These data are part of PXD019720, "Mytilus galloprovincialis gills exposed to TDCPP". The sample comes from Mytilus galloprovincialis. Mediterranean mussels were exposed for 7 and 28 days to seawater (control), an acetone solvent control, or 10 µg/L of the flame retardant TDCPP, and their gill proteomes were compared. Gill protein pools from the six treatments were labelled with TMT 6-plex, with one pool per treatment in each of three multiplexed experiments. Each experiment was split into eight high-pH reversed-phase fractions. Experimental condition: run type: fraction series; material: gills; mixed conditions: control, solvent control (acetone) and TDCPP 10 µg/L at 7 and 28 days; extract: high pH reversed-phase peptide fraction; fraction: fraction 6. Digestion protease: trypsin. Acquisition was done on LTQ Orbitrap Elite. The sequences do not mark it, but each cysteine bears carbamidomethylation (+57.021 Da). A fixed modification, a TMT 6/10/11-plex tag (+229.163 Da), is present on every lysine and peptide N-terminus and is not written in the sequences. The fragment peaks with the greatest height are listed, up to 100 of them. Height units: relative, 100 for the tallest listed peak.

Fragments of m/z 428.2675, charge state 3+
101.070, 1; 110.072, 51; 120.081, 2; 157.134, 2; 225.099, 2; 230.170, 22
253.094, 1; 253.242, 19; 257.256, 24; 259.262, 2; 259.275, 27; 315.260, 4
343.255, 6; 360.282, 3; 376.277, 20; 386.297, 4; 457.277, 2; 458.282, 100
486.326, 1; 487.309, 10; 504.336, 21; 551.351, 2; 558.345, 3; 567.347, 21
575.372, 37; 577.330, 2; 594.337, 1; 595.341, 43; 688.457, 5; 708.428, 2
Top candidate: LDHLAQK
Est. probability: 99%
Modified residues: only the fixed ones; Formula: C52[13C]8H101N13[15N]2O15; Precursor mass error: -0.3 ppm; Share of listed intensity explained: 80%; Bonds covered: 6 of 6; Protein: Actinin alpha (MGAL_10B074205, A0A8B6H3U1); Location: 202-208; Residues whose order the peaks leave open: none
Interpreted peaks:
y1 376.277
y2 504.336
y3 575.372
y4 688.457
b1 343.255
b2 458.282
b3 595.341
b4 708.428
y2-H2O 486.326
y2-NH3 487.309
y3-NH3 558.345
b3-H2O 577.330
a1 315.260
a3 567.347
int DH-CO 225.099
int DH 253.094
Q immonium 101.070
H immonium 110.072
intact tag 230.170